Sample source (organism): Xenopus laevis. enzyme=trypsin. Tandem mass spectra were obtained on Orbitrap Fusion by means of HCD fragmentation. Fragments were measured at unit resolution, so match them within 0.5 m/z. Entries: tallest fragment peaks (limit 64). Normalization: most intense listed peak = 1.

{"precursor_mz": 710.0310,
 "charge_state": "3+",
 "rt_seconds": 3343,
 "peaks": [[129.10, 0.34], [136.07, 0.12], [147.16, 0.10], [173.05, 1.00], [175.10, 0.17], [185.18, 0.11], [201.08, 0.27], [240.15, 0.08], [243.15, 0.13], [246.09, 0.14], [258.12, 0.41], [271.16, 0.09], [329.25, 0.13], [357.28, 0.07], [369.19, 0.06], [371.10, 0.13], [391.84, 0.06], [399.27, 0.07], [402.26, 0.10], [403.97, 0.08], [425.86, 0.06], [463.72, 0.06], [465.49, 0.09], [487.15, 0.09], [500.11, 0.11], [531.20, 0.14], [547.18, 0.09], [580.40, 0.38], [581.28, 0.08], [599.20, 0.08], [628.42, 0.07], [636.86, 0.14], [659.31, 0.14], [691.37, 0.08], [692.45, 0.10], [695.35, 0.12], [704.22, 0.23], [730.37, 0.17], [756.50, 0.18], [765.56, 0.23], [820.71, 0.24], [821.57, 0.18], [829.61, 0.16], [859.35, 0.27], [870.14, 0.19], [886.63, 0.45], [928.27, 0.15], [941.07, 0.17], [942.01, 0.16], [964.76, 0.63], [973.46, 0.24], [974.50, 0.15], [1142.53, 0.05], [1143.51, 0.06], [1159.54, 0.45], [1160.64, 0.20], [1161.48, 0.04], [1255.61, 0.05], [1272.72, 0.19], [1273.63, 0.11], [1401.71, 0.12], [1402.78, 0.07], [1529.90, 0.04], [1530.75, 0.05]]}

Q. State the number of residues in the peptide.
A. The peptide is 18 residues long.

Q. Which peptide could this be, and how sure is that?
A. SIGVNQQEIWNEAKENIR, probability 0.99

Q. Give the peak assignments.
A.
* 173.05 = a2+
* 175.10 = y1+
* 201.08 = b2+
* 240.15 = b3-H2O+
* 258.12 = b3+
* 271.16 = y2-NH3+
* 357.28 = b4+
* 402.26 = y3+
* 487.15 = y8++
* 531.20 = y4+
* 580.40 = y9++
* 599.20 = b6+
* 636.86 = y10++
* 659.31 = y5+
* 692.45 = y11-H2O++
* 704.22 = precursor-H2O+++
* 730.37 = y6+
* 756.50 = y12-H2O++
* 765.56 = y12++
* 829.61 = y13++
* 859.35 = y7+
* 886.63 = y14++
* 964.76 = y16++
* 973.46 = y8+
* 974.50 = y8+ M+1
* 1142.53 = y9-NH3+
* 1159.54 = y9+
* 1160.64 = y9+ M+1
* 1255.61 = y10-NH3+
* 1272.72 = y10+
* 1273.63 = y10+ M+1
* 1401.71 = y11+
* 1402.78 = y11+ M+1
* 1529.90 = y12+